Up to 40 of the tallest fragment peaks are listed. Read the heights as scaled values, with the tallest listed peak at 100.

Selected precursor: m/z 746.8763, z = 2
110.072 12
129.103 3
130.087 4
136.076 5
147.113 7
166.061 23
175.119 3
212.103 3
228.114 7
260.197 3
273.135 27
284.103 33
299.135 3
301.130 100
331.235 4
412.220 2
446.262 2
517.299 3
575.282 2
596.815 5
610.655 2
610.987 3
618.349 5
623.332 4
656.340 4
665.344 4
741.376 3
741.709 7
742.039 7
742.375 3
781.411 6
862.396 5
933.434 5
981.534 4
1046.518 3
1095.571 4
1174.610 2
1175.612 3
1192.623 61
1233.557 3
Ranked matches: {"YHPNSLYTADAIK": "very strong, 99%"}
Modified residues: none | Elemental formula: C68H101N17O21 | Precursor mass error: +1.5 ppm | Protein: Outer membrane protein assembly factor BamD (bamD, A0A6L9JR42)
Ion assignments:
* 110.072 = immonium H
* 129.103 = y1-H2O
* 130.087 = y1-NH3
* 136.076 = immonium Y
* 147.113 = y1
* 212.103 = int(PN)
* 260.197 = y2
* 273.135 = a2
* 299.135 = int(PNS)
* 301.130 = b2
* 331.235 = y3
* 412.220 = int(PNSL)
* 446.262 = y4
* 517.299 = y5
* 575.282 = int(PNSLY)
* 596.815 = y11++
* 618.349 = y6
* 656.340 = y12-H2O++
* 665.344 = y12++
* 781.411 = y7
* 981.534 = y9
* 1095.571 = y10
* 1174.610 = y11-H2O
* 1192.623 = y11
* 1233.557 = b11

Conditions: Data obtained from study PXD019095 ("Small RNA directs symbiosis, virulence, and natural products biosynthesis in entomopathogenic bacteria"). The sample derives from Photorhabdus laumondii. Digestion protease: trypsin. The instrument was Q Exactive.